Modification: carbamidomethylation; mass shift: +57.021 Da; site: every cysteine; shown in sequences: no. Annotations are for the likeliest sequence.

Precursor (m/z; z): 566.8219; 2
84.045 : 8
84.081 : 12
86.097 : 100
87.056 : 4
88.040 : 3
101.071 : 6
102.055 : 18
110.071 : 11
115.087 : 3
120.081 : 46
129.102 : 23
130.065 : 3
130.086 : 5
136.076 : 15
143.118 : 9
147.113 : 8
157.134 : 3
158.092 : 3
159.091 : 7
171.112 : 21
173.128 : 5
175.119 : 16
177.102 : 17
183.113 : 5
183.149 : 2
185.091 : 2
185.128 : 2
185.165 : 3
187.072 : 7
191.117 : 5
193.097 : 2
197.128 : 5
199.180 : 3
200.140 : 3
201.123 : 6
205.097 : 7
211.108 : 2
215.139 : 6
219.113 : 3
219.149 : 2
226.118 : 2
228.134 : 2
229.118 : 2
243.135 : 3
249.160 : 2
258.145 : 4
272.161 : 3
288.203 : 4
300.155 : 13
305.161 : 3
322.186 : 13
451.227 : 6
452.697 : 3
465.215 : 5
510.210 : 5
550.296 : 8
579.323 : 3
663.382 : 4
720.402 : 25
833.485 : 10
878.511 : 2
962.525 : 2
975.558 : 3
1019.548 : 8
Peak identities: y1 +R at 175.119; y2 +F at 322.186; y3 +E at 451.227; y4 +V at 550.296; y5 +L at 663.382; y6 +G at 720.402; y7 +L at 833.485; y8 +E at 962.525; y9 +G at 1019.548; b2 +LG at 171.112; b3 +E at 300.155; y1-NH3 at 158.092; y2-NH3 at 305.161; a2 at 143.118; a3 at 272.161; internal GE at 187.072; internal VE-CO at 201.123; internal VE-H2O at 211.108; internal EL-CO at 215.139; internal VE at 229.118; internal EL at 243.135; imm. E-H2O at 84.045; imm. L/I at 86.097; imm. E at 102.055; imm. F at 120.081
Candidate: LGELGLVEFR (near certain, 99%)
Calculated monoisotopic mass: 1131.6288 Da
Share of listed intensity explained: 63%
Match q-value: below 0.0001
Protein's organism: Homo sapiens
Measured neutral mass: 1131.629 Da
Residues the ladder does not order: none

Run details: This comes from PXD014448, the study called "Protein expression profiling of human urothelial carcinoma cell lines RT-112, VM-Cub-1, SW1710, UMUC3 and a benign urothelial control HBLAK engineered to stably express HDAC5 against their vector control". The sample under study is from Homo sapiens. Sample details: strain: VM-CUB-1; material: cultured cells; genotype: empty vector control; health: urothelial carcinoma; medium: DMEM GlutaMAX with 10% fetal calf serum. The protease here was trypsin. Instrument: Q Exactive (fragmentation by HCD).